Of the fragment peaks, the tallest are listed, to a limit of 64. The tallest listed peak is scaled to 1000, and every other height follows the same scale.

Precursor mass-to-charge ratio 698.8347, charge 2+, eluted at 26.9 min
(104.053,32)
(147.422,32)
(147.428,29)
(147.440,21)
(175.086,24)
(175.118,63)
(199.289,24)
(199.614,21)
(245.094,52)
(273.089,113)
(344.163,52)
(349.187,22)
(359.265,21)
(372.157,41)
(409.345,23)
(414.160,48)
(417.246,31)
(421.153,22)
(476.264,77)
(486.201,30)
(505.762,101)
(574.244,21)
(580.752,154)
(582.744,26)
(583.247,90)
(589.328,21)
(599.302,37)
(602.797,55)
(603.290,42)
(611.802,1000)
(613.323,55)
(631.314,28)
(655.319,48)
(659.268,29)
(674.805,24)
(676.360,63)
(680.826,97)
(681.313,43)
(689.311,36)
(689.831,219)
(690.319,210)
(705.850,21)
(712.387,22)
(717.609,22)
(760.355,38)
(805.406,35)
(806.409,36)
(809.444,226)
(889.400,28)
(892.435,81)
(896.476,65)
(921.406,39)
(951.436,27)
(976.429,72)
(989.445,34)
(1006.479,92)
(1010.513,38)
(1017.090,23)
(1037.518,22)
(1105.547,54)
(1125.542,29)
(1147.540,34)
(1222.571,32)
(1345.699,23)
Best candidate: SSPDNSPVHGMLR [confident]
Elemental formula: C57H93N19O20S | Measured neutral mass: 1395.655 Da | Residues whose order the peaks leave open: G10-L12
Fragment annotation: [(175.118, "y1"), (476.264, "y4"), (613.323, "y5"), (712.387, "y6"), (809.444, "y7"), (896.476, "y8"), (1010.513, "y9"), (505.762, "y9²⁺"), (1125.542, "y10"), (611.802, "y11²⁺"), (655.319, "y12²⁺"), (921.406, "b9"), (602.797, "y11-H2O²⁺"), (603.290, "y11-NH3²⁺"), (689.831, "prec-H2O²⁺"), (690.319, "prec-NH3²⁺"), (414.160, "SPDN internal"), (104.053, "immonium M")]

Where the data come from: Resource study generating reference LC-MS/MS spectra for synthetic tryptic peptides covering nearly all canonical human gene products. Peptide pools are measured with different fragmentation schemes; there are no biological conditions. Recorded for this sample: run type: standard. These are HCD spectra. No biological sample was used; the peptides were synthesised.